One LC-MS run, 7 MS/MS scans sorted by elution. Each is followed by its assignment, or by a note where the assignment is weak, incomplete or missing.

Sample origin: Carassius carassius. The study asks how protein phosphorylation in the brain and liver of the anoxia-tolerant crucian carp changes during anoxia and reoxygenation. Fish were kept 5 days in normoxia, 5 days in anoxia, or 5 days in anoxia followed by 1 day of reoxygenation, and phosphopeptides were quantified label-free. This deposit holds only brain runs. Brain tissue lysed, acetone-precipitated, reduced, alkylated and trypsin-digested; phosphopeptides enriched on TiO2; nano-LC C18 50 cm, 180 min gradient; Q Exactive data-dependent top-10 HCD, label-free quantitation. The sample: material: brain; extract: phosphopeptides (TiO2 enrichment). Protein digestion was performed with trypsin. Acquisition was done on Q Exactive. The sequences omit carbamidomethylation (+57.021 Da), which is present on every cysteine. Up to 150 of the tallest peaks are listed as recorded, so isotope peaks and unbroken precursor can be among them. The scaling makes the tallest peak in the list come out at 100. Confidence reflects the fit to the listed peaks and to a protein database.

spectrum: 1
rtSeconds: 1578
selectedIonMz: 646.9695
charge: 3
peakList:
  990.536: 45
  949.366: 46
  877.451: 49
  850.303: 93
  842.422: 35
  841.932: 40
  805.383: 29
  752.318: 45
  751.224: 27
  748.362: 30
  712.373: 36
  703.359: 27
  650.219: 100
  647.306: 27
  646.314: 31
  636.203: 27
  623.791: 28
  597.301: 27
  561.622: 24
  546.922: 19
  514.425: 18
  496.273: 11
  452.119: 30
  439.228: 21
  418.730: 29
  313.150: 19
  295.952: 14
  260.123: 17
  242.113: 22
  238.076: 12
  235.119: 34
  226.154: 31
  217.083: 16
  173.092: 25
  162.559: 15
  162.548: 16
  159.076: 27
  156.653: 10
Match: SATASPKPHIVVDSPHS[Phospho]E
Confidence: 0.60
Other contenders: SATASPKPHIVVDS[Phospho]PHSE (0.40)
Localization is not certain.
Protein: Synaptotagmin-C-like (LOC113046493, A0A6P6JTC9)
Observed mass: 1937.887 Da
Ion assignments, taking the likeliest candidate:
* 159.076 = b2
* 173.092 = int. AT
* 217.083 = y2-H3PO4
* 226.154 = int. PK
* 235.119 = int. PH
* 242.113 = b3-H2O
* 260.123 = b3
* 313.150 = b4-H2O
* 439.228 = b9²⁺
* 452.119 = y3
* 636.203 = y5
* 712.373 = y13-H3PO4²⁺
* 751.224 = y6
* 752.318 = y7-H3PO4
* 841.932 = y16-H3PO4²⁺
* 850.303 = y7
* 877.451 = b9
* 949.366 = y8
* 990.536 = b10

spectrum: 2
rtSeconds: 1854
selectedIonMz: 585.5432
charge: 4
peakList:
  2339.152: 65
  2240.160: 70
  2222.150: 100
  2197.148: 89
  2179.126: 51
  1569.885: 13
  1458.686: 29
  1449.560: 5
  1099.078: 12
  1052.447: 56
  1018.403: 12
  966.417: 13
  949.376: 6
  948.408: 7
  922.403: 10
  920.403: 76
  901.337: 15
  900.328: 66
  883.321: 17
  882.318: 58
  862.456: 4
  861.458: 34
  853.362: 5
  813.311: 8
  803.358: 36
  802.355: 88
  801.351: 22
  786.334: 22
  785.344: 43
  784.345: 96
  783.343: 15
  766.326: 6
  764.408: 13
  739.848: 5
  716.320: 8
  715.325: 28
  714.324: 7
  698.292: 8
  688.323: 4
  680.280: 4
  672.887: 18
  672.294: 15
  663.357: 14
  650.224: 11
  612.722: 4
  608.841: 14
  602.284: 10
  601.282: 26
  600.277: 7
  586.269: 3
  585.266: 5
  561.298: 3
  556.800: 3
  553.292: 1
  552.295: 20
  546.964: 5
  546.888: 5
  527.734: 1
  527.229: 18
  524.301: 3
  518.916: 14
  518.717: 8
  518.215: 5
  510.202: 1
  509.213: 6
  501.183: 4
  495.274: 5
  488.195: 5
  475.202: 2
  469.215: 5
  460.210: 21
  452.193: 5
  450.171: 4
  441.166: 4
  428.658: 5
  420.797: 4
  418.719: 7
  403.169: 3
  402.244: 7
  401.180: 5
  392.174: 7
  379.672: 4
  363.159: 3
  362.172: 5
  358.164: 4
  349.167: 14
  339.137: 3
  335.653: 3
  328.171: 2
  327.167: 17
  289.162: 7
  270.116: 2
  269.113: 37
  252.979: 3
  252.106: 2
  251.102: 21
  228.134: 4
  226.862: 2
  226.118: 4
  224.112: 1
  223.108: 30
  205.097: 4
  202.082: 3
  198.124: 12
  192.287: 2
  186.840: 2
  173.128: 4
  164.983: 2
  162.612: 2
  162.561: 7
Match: S[Phospho]REETSPQKLNKPTNFINR
Confidence: 0.45
Other contenders: SREETS[Phospho]PQKLNKPTNFINR (0.35); SREET[Phospho]SPQKLNKPTNFINR (0.10)
Localization is not certain.
Protein: Neurabin-1 (LOC113119365, A0A6P6RGN4)
Observed mass: 2338.144 Da
Ion assignments, taking the likeliest candidate:
* 289.162 = y2
* 402.244 = y3
* 495.274 = y8²⁺
* 552.295 = y9²⁺
* 608.841 = y10²⁺
* 663.357 = y5
* 672.294 = b6-H3PO4
* 672.887 = y11²⁺
* 739.848 = b12²⁺
* 764.408 = y6
* 861.458 = y7
* 862.456 = y7 isotope
* 1569.885 = y13
* 2339.152 = p

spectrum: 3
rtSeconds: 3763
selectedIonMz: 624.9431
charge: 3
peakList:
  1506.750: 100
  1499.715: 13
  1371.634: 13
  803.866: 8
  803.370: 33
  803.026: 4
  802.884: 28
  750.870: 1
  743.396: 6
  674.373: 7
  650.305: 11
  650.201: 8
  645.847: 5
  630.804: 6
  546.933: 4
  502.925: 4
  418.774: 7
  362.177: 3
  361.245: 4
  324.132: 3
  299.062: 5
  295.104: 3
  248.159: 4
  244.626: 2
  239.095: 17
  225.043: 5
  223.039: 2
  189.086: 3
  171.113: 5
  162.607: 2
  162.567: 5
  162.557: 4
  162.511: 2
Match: GISEQRS[Phospho]PPS[Phospho]PSELTK
Confidence: 0.80
Other contenders: GIS[Phospho]EQRSPPS[Phospho]PSELTK (0.05)
Localization is not certain.
Observed mass: 1871.807 Da
Ion assignments, taking the likeliest candidate:
* 171.113 = b2
* 248.159 = y2
* 361.245 = y3
* 630.804 = y11-H3PO4²⁺
* 674.373 = y6
* 743.396 = y7-H3PO4
* 802.884 = y14-H3PO4²⁺

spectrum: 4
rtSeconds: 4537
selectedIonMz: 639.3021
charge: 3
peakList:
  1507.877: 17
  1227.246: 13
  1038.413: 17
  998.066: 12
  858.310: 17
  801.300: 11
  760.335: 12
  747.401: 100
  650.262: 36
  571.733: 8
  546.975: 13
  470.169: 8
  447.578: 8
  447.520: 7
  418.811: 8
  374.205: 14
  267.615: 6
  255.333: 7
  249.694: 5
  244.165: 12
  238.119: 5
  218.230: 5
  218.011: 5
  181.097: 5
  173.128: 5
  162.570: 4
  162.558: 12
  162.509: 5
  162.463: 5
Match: RYS[Phospho]DQAGPTIPSVGYPK
Confidence: 0.85
Calculated monoisotopic mass: 1914.8877 Da
Observed mass: 1914.884 Da
Ion assignments:
* 244.165 = y2
* 374.205 = y7²⁺
* 747.401 = y7
* 760.335 = b7-H3PO4
* 801.300 = b6
* 858.310 = b7
* 1038.413 = b9-H2O

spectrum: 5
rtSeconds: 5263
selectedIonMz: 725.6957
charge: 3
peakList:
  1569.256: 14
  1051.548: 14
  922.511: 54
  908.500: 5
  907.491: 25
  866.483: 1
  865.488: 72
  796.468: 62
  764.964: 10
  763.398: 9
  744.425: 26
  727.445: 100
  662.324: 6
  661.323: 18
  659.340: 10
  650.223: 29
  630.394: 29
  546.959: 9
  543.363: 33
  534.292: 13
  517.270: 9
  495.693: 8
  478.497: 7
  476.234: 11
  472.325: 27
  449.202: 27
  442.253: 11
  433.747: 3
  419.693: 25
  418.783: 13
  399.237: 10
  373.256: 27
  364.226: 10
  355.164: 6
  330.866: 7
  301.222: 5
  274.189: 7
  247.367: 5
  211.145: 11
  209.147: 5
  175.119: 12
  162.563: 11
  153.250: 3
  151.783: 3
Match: IKEYPLYTEGSS[Phospho]PSAVVVR
Confidence: 0.90
Other contenders: IKEYPLYTEGS[Phospho]SPSAVVVR (0.05)
Localization is not certain.
Calculated monoisotopic mass: 2174.0661 Da
Observed mass: 2174.065 Da
Ion assignments, taking the likeliest candidate:
* 175.119 = y1
* 211.145 = int. PL
* 274.189 = y2
* 364.226 = y7²⁺
* 373.256 = y3
* 442.253 = y9-H3PO4²⁺
* 472.325 = y4
* 517.270 = b4-NH3
* 534.292 = b4
* 543.363 = y5
* 630.394 = y6
* 661.323 = int. PLYTEG
* 662.324 = int. PLYTEG isotope
* 727.445 = y7
* 744.425 = b6
* 796.468 = y8-H3PO4
* 907.491 = b7
* 908.500 = b7 isotope

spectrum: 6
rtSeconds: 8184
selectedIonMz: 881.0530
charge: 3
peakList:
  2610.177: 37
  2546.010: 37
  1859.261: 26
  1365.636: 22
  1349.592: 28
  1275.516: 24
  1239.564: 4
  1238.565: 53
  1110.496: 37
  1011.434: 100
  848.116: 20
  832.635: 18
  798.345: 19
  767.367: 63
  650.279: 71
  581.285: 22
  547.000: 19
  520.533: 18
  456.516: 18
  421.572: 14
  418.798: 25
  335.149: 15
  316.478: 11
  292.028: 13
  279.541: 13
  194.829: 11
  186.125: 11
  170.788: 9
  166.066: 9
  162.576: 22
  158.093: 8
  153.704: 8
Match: S[Phospho]QLEGHSTQNLQQVEDWFVCR
Confidence: 0.75
Other contenders: SQLEGHS[Phospho]TQNLQQVEDWFVCR (0.10)
Localization is not certain.
Protein: Neurofilament medium polypeptide-like (LOC113064186, A0A6P6M1L2)
Observed mass: 2640.137 Da
Ion assignments, taking the likeliest candidate:
* 158.093 = y1-NH3
* 335.149 = y2
* 581.285 = y4
* 767.367 = y5
* 1011.434 = y7
* 1110.496 = y8
* 1238.565 = y9
* 1239.564 = y9 isotope
* 1275.516 = b11
* 1349.592 = y10-NH3

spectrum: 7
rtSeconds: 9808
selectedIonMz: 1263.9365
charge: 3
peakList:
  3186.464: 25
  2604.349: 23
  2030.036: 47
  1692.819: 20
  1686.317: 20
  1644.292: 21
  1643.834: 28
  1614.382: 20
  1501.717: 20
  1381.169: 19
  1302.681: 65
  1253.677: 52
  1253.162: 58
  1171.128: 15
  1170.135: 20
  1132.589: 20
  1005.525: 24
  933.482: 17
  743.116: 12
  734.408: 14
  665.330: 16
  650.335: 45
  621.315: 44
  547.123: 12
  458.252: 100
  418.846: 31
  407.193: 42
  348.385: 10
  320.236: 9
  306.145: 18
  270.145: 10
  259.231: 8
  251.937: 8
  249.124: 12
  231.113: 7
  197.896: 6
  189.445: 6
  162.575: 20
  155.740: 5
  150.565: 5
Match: SAFTPATLSGSS[Phospho]PS[Phospho]PVLGQGEKVEGLQAQALYPWR
Confidence: 0.45
Other contenders: SAFTPATLS[Phospho]GSSPS[Phospho]PVLGQGEKVEGLQAQALYPWR (0.20); SAFTPAT[Phospho]LSGSSPS[Phospho]PVLGQGEKVEGLQAQALYPWR (0.15); SAFTPATLSGS[Phospho]SPS[Phospho]PVLGQGEKVEGLQAQALYPWR (0.10)
Localization is not certain.
Observed mass: 3788.788 Da
Ion assignments, taking the likeliest candidate:
* 231.113 = int. FT-H2O
* 249.124 = int. FT
* 270.145 = int. TPA
* 306.145 = b3
* 407.193 = b4
* 458.252 = y3
* 621.315 = y4
* 734.408 = y5
* 933.482 = b10
* 1132.589 = y9
* 1170.135 = y21²⁺
* 1253.162 = y23-H3PO4²⁺
* 1302.681 = y11
* 2030.036 = y18